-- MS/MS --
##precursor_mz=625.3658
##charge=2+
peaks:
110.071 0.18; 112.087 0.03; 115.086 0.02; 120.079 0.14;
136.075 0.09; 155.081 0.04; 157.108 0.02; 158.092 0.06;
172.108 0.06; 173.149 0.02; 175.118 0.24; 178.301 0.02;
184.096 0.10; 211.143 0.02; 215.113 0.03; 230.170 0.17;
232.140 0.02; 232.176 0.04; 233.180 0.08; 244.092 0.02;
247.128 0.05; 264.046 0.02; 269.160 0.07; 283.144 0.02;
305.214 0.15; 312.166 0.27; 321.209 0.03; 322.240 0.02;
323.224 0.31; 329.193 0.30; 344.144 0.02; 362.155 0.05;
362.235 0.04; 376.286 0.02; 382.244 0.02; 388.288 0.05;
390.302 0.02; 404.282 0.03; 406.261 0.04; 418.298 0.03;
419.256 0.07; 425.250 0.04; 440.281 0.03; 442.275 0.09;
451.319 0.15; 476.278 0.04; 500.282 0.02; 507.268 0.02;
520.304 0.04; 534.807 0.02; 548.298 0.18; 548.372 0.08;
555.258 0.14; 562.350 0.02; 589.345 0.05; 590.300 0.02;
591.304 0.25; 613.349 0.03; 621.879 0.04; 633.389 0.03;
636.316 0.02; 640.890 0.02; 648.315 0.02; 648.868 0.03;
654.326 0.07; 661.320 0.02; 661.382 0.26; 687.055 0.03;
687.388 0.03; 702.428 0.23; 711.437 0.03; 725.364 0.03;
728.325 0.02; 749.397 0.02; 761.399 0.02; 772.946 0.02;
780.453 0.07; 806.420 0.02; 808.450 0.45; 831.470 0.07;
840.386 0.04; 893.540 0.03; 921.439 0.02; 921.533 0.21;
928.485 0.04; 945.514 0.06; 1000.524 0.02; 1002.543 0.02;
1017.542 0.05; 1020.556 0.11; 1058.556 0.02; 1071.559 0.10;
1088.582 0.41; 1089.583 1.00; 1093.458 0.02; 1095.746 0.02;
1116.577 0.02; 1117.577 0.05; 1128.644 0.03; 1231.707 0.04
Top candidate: [+304.2071]-NELFLPGR 99%
Mods: a TMTpro tag on the N-terminus | Precursor error: +1.5 ppm | Explained intensity: 38% | Bond coverage: 7 of 7 | Source protein: Protein Red (Ik, Q9Z1M8) | Observed mass: 1248.717 Da | Order taken from the database: none
Explained peaks:
* 175.118 = y1
* 232.140 = y2
* 329.193 = y3
* 442.275 = y4
* 589.345 = y5
* 702.428 = y6
* 831.470 = y7
* 419.256 = b1
* 548.298 = b2
* 661.382 = b3
* 808.450 = b4
* 921.533 = b5
* 157.108 = y1-H2O
* 158.092 = y1-NH3
* 215.113 = y2-NH3
* 312.166 = y3-NH3
* 425.250 = y4-NH3
* 520.304 = a2
* 633.389 = a3
* 780.453 = a4
* 893.540 = a5
* 112.087 = imm(R-NH3)
* 120.079 = imm(F)
* 305.214 = whole tag

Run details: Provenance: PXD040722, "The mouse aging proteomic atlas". The specimen is from Mus musculus. Recorded for this sample: strain: C57BL/6J; genotype: wild type; mixed in run: ages 6, 15, 24 and 30 months. Proteins were proteolysed with trypsin. Measured on Orbitrap Fusion Lumos.